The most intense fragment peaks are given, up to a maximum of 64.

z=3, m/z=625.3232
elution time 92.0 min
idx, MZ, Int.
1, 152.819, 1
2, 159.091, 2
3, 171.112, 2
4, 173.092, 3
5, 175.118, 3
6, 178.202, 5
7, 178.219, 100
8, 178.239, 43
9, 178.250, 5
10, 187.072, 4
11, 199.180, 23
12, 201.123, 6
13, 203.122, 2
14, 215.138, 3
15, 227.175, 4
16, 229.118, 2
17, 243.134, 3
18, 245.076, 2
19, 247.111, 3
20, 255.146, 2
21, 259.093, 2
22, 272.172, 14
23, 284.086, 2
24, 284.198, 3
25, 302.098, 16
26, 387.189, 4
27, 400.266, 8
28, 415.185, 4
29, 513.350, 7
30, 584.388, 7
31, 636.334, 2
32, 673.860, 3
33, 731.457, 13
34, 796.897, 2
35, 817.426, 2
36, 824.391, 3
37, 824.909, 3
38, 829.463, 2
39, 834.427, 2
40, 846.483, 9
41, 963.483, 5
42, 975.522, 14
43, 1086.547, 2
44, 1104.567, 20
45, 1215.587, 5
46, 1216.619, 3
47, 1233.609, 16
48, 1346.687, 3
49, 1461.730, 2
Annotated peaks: 199.180 a2 | 1104.567 y9 | 302.098 GED internal | 1233.609 y10 | 272.172 y2 | 975.522 y8 | 731.457 y6 | 846.483 y7 | 400.266 y3 | 584.388 y5 | 513.350 y4 | 201.123 DL-28 internal | 1215.587 y10-18 | 227.175 b2 | 187.072 GE internal | 415.185 LGED internal | 175.118 y1 | 1346.687 y11 | 215.138 LE-28 internal | 243.134 LE internal | 284.198 b3 | 824.391 y14(2+) | 1461.730 y12 | 259.093 EE internal | 1086.547 y9-18 | 245.076 ED internal | 171.112 LG internal | 829.463 y7-17 | 255.146 y2-17 | 284.086 GED-18 internal | 229.118 DL internal
Candidate peptides:
#1 LLGEDLEEEDFALKPR (confidence 0.99)
PTMs: none
Calculated monoisotopic mass: 1872.9469 Da
Mass error: +0.5 ppm
Explained intensity: 52%
Backbone bonds with an ion: 14 of 15
Precursor neutral mass: 1872.948 Da
Termini: one end was not made by the enzyme
Order not shown by the fragments: none

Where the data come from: Organism: Arabidopsis thaliana. Conditions of this sample: strain: Col-0; method: IP-MS, 140 min gradient, Orbitrap. The sample was digested using trypsin. Precursor fragmentation: HCD.